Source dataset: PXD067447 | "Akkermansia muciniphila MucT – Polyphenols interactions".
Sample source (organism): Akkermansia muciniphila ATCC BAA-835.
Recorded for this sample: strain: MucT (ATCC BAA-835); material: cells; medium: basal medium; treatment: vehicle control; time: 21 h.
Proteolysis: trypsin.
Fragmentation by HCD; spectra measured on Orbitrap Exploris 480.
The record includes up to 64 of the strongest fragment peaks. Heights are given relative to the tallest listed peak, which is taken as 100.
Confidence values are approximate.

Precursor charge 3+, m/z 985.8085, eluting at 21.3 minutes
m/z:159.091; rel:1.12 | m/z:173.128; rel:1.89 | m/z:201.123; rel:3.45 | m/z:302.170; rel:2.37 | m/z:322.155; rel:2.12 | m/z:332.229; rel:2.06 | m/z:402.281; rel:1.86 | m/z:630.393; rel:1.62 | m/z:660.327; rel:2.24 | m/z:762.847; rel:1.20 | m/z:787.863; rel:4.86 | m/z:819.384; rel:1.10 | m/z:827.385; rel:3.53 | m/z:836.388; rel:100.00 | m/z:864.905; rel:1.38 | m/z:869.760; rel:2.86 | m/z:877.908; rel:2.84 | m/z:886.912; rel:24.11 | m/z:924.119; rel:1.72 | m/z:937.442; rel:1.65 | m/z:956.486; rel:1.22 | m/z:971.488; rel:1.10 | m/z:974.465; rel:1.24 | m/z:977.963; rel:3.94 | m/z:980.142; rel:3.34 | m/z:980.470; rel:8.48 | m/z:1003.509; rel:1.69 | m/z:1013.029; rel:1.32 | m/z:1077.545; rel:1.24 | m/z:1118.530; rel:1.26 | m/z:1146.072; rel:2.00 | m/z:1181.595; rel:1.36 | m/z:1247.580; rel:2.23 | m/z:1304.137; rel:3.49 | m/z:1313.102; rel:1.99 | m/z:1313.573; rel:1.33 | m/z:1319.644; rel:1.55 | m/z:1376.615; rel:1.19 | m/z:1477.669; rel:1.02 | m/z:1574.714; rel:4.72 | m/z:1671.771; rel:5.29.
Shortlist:
1) WYGGMAHELGHGLNLPHNHQTASDGKK, 0.60
Observed mass: 2954.404 Da
Matched peaks:
- 332.23: y3
- 971.49: y9
- 1319.64: y12
- 660.33: y12²⁺
- 1003.51: y19-H2O²⁺
- 322.16: a2
- 980.14: parent-NH3³⁺
- 159.09: immonium W
- 980.47: parent-NH3³⁺ M+1